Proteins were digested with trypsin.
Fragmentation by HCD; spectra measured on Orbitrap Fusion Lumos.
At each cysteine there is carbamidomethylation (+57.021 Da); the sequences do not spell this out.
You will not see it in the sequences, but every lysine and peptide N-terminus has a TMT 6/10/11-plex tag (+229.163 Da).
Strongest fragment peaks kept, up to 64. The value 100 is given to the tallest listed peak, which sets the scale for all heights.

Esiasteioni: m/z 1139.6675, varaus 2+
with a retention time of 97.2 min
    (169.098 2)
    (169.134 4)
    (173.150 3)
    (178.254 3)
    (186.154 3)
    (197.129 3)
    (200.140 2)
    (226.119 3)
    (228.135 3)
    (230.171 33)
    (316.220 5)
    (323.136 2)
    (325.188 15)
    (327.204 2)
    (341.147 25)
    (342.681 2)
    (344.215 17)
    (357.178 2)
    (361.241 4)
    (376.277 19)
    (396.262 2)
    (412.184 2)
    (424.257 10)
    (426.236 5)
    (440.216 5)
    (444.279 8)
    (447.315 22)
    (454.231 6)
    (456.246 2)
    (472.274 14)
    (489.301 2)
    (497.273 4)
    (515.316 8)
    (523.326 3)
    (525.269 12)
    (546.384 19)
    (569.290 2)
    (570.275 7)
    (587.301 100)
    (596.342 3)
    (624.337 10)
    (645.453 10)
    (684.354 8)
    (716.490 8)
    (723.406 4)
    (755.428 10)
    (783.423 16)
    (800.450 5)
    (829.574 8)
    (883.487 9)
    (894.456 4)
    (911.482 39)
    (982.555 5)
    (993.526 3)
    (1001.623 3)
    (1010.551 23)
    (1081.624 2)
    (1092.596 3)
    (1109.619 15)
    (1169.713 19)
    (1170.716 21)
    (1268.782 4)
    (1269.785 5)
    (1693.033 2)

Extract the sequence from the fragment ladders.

The precursor appears at m/z 1139.6675 with charge 2+; its neutral mass is 2277.320 Da.

The y series goes from the C-terminus, and its starting value is water plus a proton (19.018):
y1 376.277: +357.259 = K(+229.16)
y2 447.315: +71.038 = A
y3 546.384: +99.069 = V
y4 645.453: +99.069 = V
y5 716.490: +71.037 = A
y6 829.574: +113.084 = L/I
y8 1001.623: +172.049 = maybe D + G; order not shown
y10 1169.713: +168.090 = maybe A + P; order not shown
y11 1268.782: +99.069 = V
Step from the final y ion to the whole peptide (MH+): 1009.55 = a stretch that the mass alone does not identify

Starting from a proton (1.007), the b series reads from the N-terminus:
b1 344.215: +343.208 = N with the terminal +229.16
b2 472.274: +128.059 = Q
b3 587.301: +115.027 = D
b4 684.354: +97.053 = P
b5 783.423: +99.069 = V
b6 911.482: +128.059 = Q
b7 1010.551: +99.069 = V
b8 1109.619: +99.068 = V

Reading, N- to C-terminus: NQDPVQVV[168.090 Da][172.049 Da]LAVVAK (unresolved stretches are given as masses). Any L could be I.

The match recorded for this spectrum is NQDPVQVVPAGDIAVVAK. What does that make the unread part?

The gap of 168.090 is PA, calculated 168.090.
The gap of 172.049 is GD, calculated 172.048.
Whole peptide: calculated 2277.310 Da, measured 2277.320.

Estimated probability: 0.99
Peak labels:
- internal PA, 169.10
- internal PV-CO, 169.13
- internal PV, 197.13
- internal VQ-CO, 200.14
- internal PAG, 226.12
- internal VQ, 228.14
- intact tag, 230.17
- a1, 316.22
- internal PVQ, 325.19
- internal VQV, 327.20
- internal QDP, 341.15
- b1, 344.22
- internal AGDI, 357.18
- y1, 376.28
- internal PVQV, 424.26
- internal QDPV, 440.22
- a2, 444.28
- y2, 447.32
- internal PAGDI, 454.23
- b2, 472.27
- internal PVQVV, 523.33
- internal PAGDIA, 525.27
- y3, 546.38
- b3-H2O, 569.29
- b3-NH3, 570.28
- b3, 587.30
- y4, 645.45
- b4, 684.35
- y5, 716.49
- a5, 755.43
- b5, 783.42
- y6, 829.57
- a6, 883.49
- b6-NH3, 894.46
- b6, 911.48
- a7, 982.56
- b7-NH3, 993.53
- y8, 1001.62
- b7, 1010.55
- a8, 1081.62
- b8-NH3, 1092.60
- b8, 1109.62
- y10, 1169.71
- y10 isotope, 1170.72
- y11, 1268.78
- y11 isotope, 1269.79